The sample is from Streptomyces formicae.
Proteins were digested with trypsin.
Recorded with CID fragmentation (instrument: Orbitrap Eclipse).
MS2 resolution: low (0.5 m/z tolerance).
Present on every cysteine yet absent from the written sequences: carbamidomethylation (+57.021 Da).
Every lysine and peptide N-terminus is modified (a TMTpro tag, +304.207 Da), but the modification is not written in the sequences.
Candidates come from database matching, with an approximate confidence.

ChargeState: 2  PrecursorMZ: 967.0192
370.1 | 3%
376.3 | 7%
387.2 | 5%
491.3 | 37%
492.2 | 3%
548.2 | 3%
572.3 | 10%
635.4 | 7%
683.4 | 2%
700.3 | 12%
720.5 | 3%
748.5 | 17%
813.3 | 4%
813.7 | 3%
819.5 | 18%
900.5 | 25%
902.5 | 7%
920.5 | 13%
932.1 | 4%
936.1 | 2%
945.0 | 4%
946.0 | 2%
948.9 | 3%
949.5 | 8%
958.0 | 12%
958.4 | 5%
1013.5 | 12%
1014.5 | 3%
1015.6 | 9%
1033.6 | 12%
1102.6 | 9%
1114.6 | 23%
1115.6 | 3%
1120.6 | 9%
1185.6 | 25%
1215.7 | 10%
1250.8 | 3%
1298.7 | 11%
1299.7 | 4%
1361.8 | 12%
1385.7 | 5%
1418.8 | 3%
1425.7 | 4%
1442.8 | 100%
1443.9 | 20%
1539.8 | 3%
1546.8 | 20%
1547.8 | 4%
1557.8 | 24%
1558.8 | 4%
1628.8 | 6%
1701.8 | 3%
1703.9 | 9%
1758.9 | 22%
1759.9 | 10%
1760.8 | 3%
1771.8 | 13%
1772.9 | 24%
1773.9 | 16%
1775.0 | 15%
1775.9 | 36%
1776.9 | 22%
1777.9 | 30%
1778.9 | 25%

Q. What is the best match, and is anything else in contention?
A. ADGSLATLSIQGQPDR
Match confidence: almost certain, 99%

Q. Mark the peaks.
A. y14 1442.8, b2 491.3, y8 900.5, y11 1185.6, y15 1557.8, y10 1114.6, b15 1758.9, y14 13C 1443.9, b13 1546.8, b6 819.5, b5 748.5, b7 920.5, b11 1361.8, p-H2O²⁺ 958.0, y9 1013.5, y6 700.3, b8 1033.6, y12 1298.7, b10-H2O 1215.7, b15 13C 1759.9, y5 572.3, b9-H2O 1102.6, b9 1120.6, b8-H2O 1015.6, b1 376.3, b4 635.4, b7-H2O 902.5, y3 387.2, y13 1385.7, y12 13C 1299.7, y15 13C 1558.8, y7 813.3, y14-NH3 1425.7, b13 13C 1547.8, y15-H2O 1539.8, y3-NH3 370.1, b12 1418.8, y9 13C 1014.5, a5 720.5, b2 13C 492.2, y10 13C 1115.6, y6-NH3 683.4